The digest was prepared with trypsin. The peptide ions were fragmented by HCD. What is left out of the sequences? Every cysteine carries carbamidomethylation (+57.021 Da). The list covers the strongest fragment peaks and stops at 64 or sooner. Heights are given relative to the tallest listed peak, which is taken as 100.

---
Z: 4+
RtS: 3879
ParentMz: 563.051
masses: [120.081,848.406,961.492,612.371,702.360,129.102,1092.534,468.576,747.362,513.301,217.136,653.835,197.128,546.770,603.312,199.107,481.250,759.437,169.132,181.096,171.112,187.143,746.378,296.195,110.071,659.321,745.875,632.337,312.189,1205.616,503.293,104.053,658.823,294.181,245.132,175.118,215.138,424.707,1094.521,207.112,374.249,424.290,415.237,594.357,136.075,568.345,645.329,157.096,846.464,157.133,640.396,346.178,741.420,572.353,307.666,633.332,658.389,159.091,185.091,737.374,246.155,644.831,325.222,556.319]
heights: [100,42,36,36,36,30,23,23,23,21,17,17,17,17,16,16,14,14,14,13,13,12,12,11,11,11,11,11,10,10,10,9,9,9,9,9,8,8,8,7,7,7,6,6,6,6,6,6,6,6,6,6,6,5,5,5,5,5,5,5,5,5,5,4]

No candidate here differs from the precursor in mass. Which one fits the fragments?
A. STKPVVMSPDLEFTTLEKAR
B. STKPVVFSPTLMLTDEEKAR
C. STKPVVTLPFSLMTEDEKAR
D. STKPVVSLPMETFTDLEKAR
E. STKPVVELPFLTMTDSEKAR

It's B: STKPVVFSPTLMLTDEEKAR.

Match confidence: 0.99
Ions assigned:
120.081 → Imm-F
848.406 → y7
961.492 → y8
612.371 → b6
702.360 → y12²⁺
1092.534 → y9
468.576 → y12³⁺
747.362 → y6
513.301 → b5
217.136 → LM-CO internal
653.835 → y11²⁺
197.128 → PV internal
546.770 → y9²⁺
603.312 → y10²⁺
199.107 → b4-NH3²⁺
481.250 → y8²⁺
759.437 → b7
169.132 → PV-CO internal
187.143 → TL-CO internal
746.378 → y13²⁺ M+1
296.195 → PVV internal
745.875 → y13²⁺
632.337 → y5
312.189 → PTL internal
1205.616 → y10
503.293 → y4
104.053 → Imm-M
294.181 → PTL-H2O internal
245.132 → LM internal
175.118 → y1
215.138 → TL internal
424.707 → y7²⁺
374.249 → y3
424.290 → KPVV internal
594.357 → b6-H2O
645.329 → y11-NH3²⁺
157.096 → SP-CO internal
846.464 → b8
346.178 → TLM internal
741.420 → b7-H2O
307.666 → y5-H2O²⁺
185.091 → SP internal
246.155 → y2
644.831 → y11-H2O²⁺
325.222 → KPV internal